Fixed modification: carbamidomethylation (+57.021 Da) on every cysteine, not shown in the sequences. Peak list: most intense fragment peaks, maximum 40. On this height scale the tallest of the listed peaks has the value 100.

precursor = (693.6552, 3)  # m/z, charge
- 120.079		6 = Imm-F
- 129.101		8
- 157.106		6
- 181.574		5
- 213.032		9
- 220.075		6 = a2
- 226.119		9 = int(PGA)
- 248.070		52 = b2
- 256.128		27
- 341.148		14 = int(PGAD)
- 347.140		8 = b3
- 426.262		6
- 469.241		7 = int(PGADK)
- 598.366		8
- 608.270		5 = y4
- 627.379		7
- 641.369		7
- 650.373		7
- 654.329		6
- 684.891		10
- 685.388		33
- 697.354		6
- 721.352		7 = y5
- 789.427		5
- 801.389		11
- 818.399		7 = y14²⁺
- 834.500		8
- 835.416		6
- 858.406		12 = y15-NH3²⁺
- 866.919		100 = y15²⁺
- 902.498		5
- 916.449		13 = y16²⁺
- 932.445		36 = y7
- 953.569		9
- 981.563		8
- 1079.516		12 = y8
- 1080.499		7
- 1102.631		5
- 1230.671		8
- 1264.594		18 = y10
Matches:
1) SCVPGADKGQFPNLCRLC	fairly confident
Modified residues: only the fixed ones | Intensity explained: 59% | Protein: Lactotransferrin (LTF, P02788) | Location: 175-192 | Observed mass: 2077.944 Da

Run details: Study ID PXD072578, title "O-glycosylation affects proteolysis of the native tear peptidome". Species of origin: Homo sapiens. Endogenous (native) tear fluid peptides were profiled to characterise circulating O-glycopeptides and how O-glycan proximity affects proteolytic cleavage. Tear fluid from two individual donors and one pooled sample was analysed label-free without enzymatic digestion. Experimental condition: material: tear fluid; extract: endogenous peptides (10 kDa filtrate). Take into account that no protease digestion was applied to these peptides. Precursors were fragmented using HCD; instrument: Orbitrap Eclipse.